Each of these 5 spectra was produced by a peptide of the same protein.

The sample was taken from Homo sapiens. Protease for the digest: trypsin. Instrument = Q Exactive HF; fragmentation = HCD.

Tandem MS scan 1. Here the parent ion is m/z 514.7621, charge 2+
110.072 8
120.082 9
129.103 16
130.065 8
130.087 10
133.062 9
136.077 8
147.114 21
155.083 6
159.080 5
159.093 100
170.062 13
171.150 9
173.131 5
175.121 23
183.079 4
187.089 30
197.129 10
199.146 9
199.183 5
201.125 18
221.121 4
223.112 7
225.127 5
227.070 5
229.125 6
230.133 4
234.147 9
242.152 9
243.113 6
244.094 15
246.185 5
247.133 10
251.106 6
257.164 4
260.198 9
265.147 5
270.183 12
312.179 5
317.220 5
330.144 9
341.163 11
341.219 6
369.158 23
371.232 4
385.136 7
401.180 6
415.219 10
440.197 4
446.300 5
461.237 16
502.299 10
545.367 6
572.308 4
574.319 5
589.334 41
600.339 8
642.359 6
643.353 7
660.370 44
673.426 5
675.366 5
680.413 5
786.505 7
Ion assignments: y1 +K 147.114, y2 +L 260.198, y4 +NQ 502.299, y5 +S 589.334, y6 +A 660.370, b2 +[Gln->pyro-Glu]-QA 183.079, b3 +W 369.158, b4 +A 440.197, y1-18 129.103, y1-17 130.087, y3-17 371.232, y5-17 572.308, y6-18 642.359, y6-17 643.353, y7-17^2 415.219, a2 155.083, a3 341.163, int. QL 242.152, int. NQ 243.113, int. SNQ 330.144, int. ASNQ 401.180, Imm-W 159.093
Interpretation: [Gln->pyro-Glu]-QAWASNQLK, probability 99%

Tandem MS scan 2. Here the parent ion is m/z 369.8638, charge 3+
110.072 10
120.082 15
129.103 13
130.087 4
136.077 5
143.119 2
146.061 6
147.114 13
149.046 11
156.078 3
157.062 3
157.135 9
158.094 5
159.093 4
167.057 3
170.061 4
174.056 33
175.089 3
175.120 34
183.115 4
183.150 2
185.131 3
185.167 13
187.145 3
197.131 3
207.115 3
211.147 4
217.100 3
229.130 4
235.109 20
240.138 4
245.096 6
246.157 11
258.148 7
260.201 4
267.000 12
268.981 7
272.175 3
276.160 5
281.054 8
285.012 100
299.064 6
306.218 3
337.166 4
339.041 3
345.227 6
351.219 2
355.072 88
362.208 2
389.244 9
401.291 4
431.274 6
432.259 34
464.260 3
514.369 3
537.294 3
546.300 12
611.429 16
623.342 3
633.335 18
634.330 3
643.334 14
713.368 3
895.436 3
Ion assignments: y1 +R 175.120, y2 +A 246.157, y4 +GK 431.274, y5 +D 546.300, y6 +S 633.335, y8 +DF 895.436, y1-17 158.094, y2-17 229.130, a2 185.167, Imm-F 120.082
Interpretation: VIDFSDGKAR, probability 99%

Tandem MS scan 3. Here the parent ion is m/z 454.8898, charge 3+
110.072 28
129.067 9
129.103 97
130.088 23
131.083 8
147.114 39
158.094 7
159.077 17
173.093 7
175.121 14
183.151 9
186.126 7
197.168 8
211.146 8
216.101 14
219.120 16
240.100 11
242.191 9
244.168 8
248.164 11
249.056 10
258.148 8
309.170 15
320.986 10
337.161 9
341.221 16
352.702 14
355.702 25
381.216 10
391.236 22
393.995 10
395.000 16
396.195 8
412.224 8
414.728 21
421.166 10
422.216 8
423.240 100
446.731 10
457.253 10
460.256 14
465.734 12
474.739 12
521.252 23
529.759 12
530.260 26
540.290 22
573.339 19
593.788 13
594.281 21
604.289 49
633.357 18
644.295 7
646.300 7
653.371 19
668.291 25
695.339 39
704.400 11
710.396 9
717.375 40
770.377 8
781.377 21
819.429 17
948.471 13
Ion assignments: y1 +K 147.114, y2 +T 248.164, y6 633.357, y7 +A 704.400, y7^2 352.702, y8 +D 819.429, y9 +E 948.471, y9^2 474.739, b2 +AS 159.077, y1-18 129.103, y1-17 130.088, y9-18^2 465.734, y10-18^2 529.759, y10-17^2 530.260, y11-18^2 593.788, y11-17^2 594.281, a2 131.083
Interpretation: ASQQEDAGKEATK, probability 99%

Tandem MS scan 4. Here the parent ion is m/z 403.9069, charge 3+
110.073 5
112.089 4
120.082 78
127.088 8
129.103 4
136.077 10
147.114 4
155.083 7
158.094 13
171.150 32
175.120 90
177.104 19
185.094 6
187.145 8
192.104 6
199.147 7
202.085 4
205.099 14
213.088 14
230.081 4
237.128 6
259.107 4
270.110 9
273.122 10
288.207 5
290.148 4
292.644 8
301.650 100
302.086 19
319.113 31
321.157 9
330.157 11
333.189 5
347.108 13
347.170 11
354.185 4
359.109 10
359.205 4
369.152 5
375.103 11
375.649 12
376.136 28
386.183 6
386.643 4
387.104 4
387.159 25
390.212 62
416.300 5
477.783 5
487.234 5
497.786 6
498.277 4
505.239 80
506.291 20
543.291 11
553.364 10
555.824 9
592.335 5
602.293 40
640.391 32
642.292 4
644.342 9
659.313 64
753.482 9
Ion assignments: y1 +R 175.120, y2 +L 288.207, y3 +K 416.300, y4 +H 553.364, y5 +S 640.391, y6 +I 753.482, y8^2 +SN 477.783, y9^2 +G 506.291, y10^2 +V 555.824, b2 +VV 199.147, y1-17 158.094, y9-17^2 497.786, a2 171.150, int. GSN 259.107, Imm-H 110.073, Imm-R-17 112.089
Interpretation: VVGSNISHKLR, probability 99%

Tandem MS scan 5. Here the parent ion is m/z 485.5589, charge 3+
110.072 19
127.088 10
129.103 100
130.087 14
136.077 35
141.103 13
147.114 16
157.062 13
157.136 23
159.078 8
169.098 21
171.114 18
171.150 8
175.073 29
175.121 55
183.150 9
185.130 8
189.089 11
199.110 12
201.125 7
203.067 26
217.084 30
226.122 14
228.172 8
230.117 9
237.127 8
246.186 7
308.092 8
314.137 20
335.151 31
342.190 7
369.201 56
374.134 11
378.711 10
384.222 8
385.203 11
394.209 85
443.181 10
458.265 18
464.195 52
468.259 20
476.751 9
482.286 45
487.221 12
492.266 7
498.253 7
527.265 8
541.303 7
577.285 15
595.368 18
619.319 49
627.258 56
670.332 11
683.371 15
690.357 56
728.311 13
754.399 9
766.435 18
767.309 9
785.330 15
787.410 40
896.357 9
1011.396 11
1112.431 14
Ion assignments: y1 +R 175.121, y2 +C[Carbamidomethyl] 335.151, y3 +E 464.195, y4 +Y 627.258, y4^2 314.137, y5 +T 728.311, y6 +G 785.330, b2 +VK 228.172, b5 +PTD 541.303, b6 +E 670.332, y6-18 767.309, y7-18 896.357, y8-18 1011.396, y9-18 1112.431, int. PTDE 443.181, Imm-Y 136.077
Interpretation: VKPTDEGTYEC[Carbamidomethyl]R, probability 99%
Looks chimeric with: SDGNLIGHR [z=2] - b2 203.067, y3 369.201, b4 374.134, y4 482.286, b5 487.221, y5 595.368, y7 766.435

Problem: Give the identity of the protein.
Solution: V-set and transmembrane domain-containing protein 2-like protein (VSTM2L, Q96N03).

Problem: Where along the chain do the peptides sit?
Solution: QAWASNQLK (91-99), ASQQEDAGKEATK (100-112), VVGSNISHKLR (118-128), VKPTDEGTYECR (132-143), VIDFSDGKAR (144-153).

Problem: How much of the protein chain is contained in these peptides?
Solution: 55/204 residues (27%).